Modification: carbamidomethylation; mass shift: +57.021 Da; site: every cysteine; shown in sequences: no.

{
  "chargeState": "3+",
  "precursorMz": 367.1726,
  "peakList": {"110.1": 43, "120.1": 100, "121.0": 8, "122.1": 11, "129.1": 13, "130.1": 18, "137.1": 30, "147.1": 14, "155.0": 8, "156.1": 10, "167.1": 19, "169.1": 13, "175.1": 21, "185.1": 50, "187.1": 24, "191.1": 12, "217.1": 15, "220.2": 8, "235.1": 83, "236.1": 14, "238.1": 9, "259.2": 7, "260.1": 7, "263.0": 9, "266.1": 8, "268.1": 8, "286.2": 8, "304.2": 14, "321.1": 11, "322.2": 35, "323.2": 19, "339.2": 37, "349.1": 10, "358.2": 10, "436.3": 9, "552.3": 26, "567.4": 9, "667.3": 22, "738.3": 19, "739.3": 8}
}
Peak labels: 120.1 imm. F, 185.1 y1, 110.1 imm. H, 322.2 y2, 552.3 y4, 187.1 a2, 667.3 y5, 738.3 y6, 167.1 y1-H2O, 217.1 b4++, 304.2 y2-H2O, 739.3 y6 iso1
Sequence: VDFADTEHR(+10.01) (confidence 0.98)
Elemental formula: C40[13C]6H68N10[15N]4O17
Calculated mass: 1098.4970 Da
Mass error: -0.9 ppm
Protein: RNA-binding protein 15 (RBM15, Q96T37)
Location: 524-532
Taxon: Homo sapiens
Precursor neutral mass: 1098.496 Da

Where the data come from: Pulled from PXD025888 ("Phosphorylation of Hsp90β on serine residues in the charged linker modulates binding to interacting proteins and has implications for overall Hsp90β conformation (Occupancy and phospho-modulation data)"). organism=Homo sapiens. Which instrument? Orbitrap Fusion. Fragment masses are of low resolution, good to about 0.5 m/z.